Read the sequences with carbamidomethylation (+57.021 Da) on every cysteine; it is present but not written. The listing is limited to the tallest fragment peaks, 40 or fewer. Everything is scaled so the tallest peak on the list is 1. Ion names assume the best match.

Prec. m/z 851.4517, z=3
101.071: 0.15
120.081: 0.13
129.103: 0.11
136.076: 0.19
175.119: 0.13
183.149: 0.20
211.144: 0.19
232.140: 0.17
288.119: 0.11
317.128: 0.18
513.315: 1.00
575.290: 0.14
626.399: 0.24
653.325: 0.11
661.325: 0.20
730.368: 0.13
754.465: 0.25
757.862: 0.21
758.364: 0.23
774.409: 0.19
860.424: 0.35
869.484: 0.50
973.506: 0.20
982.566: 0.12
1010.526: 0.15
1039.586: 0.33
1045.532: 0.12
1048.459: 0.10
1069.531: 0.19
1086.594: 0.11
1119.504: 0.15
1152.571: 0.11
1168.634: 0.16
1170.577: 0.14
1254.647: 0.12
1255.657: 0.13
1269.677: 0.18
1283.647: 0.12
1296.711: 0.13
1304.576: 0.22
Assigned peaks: 175.119: y(1) +R | 232.140: y(2) +G | 513.315: y(5) +PAL | 626.399: y(6) +L | 754.465: y(7) +Q | 869.484: y(8) +D | 982.566: y(9) +L | 1039.586: y(10) +G | 1168.634: y(11) +E | 1269.677: y(12) +T | 317.128: b(3) +MGQ | 1069.531: b(10) | 1170.577: b(11) +T | 1283.647: b(12) +I | 1152.571: b(11)-H2O | 1255.657: a(12) | 183.149: internal LP-CO | 211.144: internal LP | 288.119: internal TEG | 101.071: imm. Q | 120.081: imm. F
Sequence: MGQLAGNHFLTITEGLDQLPALGR (99%)
Chemical formula: C112H182N32O34S
Monoisotopic mass: 2551.3217 Da
Backbone bonds with an ion: 13 of 23
Source protein: DUF3830 family protein (pRL100064, Q1M870)
Protein positions: 97-120
Protein's organism: Rhizobium johnstonii
Measured neutral mass: 2551.333 Da
Residues whose order the peaks leave open: M1-Q3, L4-L10, P20-L22
Another precursor seems to contribute: SKPNNSTAPLPFPILIGDIGGTNAR, charge 3, m/z 850.79; its peaks: 575.290: y(6) | 860.424: y(9) | 973.506: y(10) | 1010.526: b(10) | 1086.594: y(11) | 1254.647: b(12)

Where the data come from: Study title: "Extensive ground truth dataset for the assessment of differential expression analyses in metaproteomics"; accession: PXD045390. The peptides come from proteins digested with trypsin. MS/MS on Orbitrap Exploris 480, fragmentation by HCD.